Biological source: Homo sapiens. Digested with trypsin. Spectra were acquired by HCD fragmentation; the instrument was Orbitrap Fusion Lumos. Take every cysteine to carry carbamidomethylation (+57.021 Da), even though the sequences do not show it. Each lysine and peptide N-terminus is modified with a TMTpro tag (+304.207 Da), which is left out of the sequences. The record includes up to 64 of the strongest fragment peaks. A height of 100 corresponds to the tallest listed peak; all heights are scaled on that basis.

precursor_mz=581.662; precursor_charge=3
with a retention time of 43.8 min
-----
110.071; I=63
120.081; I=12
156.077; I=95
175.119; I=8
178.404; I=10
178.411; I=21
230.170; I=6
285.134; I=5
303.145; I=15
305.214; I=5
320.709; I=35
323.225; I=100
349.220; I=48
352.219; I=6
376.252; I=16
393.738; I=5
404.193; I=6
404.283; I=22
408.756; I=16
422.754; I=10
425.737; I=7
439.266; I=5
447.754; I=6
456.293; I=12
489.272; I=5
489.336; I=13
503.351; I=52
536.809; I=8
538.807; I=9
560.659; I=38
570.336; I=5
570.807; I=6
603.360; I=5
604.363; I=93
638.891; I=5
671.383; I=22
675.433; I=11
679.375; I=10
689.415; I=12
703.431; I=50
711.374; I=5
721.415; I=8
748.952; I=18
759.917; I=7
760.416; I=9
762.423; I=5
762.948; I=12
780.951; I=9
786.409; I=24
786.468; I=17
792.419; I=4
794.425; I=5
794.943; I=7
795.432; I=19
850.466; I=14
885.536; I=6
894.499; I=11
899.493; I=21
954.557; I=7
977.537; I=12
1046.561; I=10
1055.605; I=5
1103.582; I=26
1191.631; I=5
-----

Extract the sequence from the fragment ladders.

Precursor m/z 581.662, charge 3+, neutral mass 1741.964 Da.

y-ion ladder, read starting at the C-terminus, from H2O plus a proton (19.018):
y1 175.119: +156.101 = R
y 456.293: +281.174 = a gap (residues unknown)
y 570.336: +114.043 = N
y 671.383: +101.047 = T
y 786.409: +115.026 = D
y 899.493: +113.084 = L/I
y 1046.561: +147.068 = F
y 1103.582: +57.021 = G
MH+ - last y ion: 639.39 = a gap (residues unknown)

b ladder as read from the N-terminus, with a proton (1.007) as the base:
b1 404.283: +403.276 = V with the terminal +304.21
b2 503.351: +99.068 = V

Across the two ladders, b 503.351 to the complement of y 1103.582: 137.05 = H

That gives VVHGFLDTN[gap 281.174]R; these steps do not settle the rest. L = Leu or Ile.

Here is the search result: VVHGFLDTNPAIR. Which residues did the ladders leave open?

- PAI: calculated 281.174, observed 281.174
The peptide's calculated mass is 1741.980 Da.

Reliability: 90%
Assigned peaks: 110.071 (H immonium), 120.081 (F immonium), 175.119 (y(1)), 305.214 (intact tag), 320.709 (b(3)++), 349.220 (b(4)++), 404.283 (b(1)), 422.754 (b(5)++), 439.266 (y(4)-NH3), 456.293 (y(4)), 503.351 (b(2)), 536.809 (b(7)++), 570.336 (y(5)), 671.383 (y(6)), 786.409 (y(7)), 899.493 (y(8)), 1046.561 (y(9)), 1103.582 (y(10))